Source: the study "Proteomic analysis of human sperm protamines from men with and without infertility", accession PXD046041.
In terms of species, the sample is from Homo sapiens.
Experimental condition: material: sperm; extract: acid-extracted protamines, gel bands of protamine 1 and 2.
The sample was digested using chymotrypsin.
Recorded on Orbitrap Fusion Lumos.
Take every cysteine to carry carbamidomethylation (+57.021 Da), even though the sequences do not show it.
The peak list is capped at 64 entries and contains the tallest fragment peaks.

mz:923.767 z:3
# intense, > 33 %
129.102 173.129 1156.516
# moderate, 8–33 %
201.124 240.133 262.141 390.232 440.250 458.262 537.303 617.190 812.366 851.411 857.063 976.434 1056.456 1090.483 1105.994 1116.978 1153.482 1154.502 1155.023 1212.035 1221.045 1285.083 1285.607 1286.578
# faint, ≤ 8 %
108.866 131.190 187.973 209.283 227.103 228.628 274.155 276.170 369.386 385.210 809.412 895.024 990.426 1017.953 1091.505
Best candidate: TVKETVCPRTTQQSPEDCDFKKD
ID confidence: 99%
Cleavages seen: 11 of 22; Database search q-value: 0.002; From protein: Cathelicidin antimicrobial peptide (CAMP, P49913); Protein's organism: Homo sapiens; Cleavage: one end was not made by the enzyme
Ions assigned: 262.14 (y2), 390.23 (y3), 537.30 (y4), 812.37 (y6), 1153.48 (y9), 976.43 (y16²⁺), 1056.46 (y17²⁺), 1105.99 (y18²⁺), 1156.52 (y19²⁺), 1221.05 (y20²⁺), 1285.08 (y21²⁺), 857.06 (y21³⁺), 201.12 (b2), 458.26 (b4), 1116.98 (b19²⁺), 1212.04 (y20-H2O²⁺), 440.25 (b4-H2O), 173.13 (a2), 227.10 (PE internal), 276.17 (FK internal), 617.19 (PEDCD internal)